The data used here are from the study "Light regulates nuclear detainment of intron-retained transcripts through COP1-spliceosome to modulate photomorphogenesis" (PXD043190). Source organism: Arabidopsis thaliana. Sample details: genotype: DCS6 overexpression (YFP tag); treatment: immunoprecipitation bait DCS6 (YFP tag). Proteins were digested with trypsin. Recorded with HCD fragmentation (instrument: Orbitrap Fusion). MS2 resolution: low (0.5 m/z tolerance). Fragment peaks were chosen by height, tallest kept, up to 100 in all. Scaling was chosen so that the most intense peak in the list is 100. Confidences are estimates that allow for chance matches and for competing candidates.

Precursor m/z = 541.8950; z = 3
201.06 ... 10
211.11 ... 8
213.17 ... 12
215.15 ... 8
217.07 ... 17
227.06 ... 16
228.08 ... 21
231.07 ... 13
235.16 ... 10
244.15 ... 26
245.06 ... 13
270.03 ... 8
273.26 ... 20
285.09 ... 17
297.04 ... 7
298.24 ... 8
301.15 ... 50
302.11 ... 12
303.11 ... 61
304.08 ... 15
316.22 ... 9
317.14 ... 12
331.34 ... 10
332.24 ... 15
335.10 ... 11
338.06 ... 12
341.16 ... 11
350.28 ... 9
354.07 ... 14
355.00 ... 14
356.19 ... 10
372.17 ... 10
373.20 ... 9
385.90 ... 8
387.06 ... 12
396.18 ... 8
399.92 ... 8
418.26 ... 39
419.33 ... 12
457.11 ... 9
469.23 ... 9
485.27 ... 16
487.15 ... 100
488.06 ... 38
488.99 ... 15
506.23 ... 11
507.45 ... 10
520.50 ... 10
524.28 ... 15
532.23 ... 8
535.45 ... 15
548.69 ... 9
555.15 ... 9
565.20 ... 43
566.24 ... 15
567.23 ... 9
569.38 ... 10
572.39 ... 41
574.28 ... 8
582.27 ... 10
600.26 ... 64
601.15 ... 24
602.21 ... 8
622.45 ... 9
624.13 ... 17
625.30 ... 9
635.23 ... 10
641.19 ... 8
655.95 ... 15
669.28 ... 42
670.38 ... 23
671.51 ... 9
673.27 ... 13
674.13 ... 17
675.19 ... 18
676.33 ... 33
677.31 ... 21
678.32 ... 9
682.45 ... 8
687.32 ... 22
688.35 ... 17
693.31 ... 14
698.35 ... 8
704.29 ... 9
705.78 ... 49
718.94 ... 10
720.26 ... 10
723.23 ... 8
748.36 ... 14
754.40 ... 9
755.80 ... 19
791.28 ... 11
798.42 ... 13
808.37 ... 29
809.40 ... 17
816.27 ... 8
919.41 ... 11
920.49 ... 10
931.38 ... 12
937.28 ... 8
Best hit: HYADISEDQFDFH, confident, 99%
Mods: none
Calculated mass: 1622.6638 Da
Explained intensity: 41%
Bond coverage: 10 of 12
Precursor neutral mass: 1622.663 Da
Order not shown by the fragments: H1-Y2, F12-H13
Marked peaks: 303.11 y2 | 418.26 y3 | 565.20 y4 | 693.31 y5 | 808.37 y6 | 937.28 y7 | 569.38 y9^2+ | 301.15 b2 | 372.17 b3 | 487.15 b4 | 600.26 b5 | 687.32 b6 | 816.27 b7 | 931.38 b8 | 285.09 y2-18 | 582.27 b5-18 | 669.28 b6-18 | 469.23 y7^2+ or b4-18 | 419.33 y3 13C | 488.06 b4 13C | 566.24 y4 13C | 601.15 b5 13C | 670.38 b6-18 13C | 809.40 y6 13C